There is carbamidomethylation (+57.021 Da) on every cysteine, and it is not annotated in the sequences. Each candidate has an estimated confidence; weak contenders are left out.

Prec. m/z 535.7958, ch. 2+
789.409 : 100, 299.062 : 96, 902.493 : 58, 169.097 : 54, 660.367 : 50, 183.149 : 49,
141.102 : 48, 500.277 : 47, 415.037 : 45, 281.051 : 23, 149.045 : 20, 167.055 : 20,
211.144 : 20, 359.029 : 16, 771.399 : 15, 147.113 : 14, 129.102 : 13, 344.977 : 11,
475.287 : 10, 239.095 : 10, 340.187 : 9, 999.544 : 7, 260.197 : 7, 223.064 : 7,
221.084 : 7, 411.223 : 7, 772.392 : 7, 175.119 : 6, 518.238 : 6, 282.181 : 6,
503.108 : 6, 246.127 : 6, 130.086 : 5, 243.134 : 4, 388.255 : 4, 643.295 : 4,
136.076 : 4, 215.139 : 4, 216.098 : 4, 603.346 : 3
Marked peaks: 147.11 -> y1 +K; 260.20 -> y2 +L; 388.26 -> y3 +Q; 475.29 -> y4 +S; 603.35 -> y5 +Q; 660.37 -> y6 +G; 789.41 -> y7 +E; 902.49 -> y8 +I; 999.54 -> y9 +P; 500.28 -> y9²⁺; 169.10 -> b2 +AP; 282.18 -> b3 +I; 411.22 -> b4 +E; 129.10 -> y1-H2O; 130.09 -> y1-NH3; 771.40 -> y7-H2O; 141.10 -> a2; 183.15 -> internal PI-CO; 211.14 -> internal PI; 215.14 -> internal IE-CO; 216.10 -> internal QS; 243.13 -> internal IE; 340.19 -> internal PIE
Possible identities: {"APIEGQSQLK": 0.99}
Molecular formula: C46H79N13O16
Theoretical neutral mass: 1069.5768 Da
Explained intensity: 65%
Bond coverage: 9 of 9
Species: Entamoeba histolytica
Neutral mass: 1069.577 Da

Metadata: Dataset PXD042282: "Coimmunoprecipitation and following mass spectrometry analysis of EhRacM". The sample originates from Entamoeba histolytica HM-1:IMSS. Experimental condition: strain: HM-1:IMSS; material: trophozoites; genotype: HA-EhRacM overexpression; treatment: DSP crosslinking; medium: BIS medium; extract: anti-HA co-immunoprecipitation eluate. Proteins were cut into peptides with trypsin. Mass spectrometer: Orbitrap Fusion Lumos.